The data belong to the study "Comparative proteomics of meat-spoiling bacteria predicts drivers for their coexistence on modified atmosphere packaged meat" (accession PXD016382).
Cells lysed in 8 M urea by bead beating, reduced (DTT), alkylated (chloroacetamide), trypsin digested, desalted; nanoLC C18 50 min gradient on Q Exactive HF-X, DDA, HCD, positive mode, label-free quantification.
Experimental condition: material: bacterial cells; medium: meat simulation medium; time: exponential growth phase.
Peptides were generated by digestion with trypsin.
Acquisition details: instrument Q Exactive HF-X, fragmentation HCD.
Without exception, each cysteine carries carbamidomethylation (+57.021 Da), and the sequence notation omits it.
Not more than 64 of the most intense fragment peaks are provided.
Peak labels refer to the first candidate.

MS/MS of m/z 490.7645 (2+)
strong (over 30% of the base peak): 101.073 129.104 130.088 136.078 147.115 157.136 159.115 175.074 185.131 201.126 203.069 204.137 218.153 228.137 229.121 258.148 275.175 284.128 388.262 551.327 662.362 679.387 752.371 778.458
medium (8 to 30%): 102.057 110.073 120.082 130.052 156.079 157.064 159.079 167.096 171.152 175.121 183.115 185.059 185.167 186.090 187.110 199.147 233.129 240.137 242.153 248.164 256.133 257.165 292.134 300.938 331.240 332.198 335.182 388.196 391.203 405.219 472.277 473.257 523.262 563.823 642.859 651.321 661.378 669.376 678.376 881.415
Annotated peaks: y1 +K = 147.115; y2 +Q = 275.175; y3 +L = 388.262; y4 +Y = 551.327; y5 +Q = 679.387; y6 +V = 778.458; b2 +N[+0.9840]S = 203.069; y1-18 = 129.104; y1-17 = 130.088; y2-18 = 257.165; y2-17 = 258.148; y5-17 = 662.362; b2-18 = 185.059; b3-18 = 284.128; a2 = 175.074; int VQY = 391.203; int QYL = 405.219; Imm-Q = 101.073; Imm-Y = 136.078
Match: N[+0.9840]SVQYLQK
How sure: firm, 98%
Monoisotopic mass: 979.4975 Da
Precursor error: +17.3 ppm
Bond coverage: 6 of 7
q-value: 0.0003
Measured neutral mass: 979.514 Da
Order not shown by the fragments: N1-S2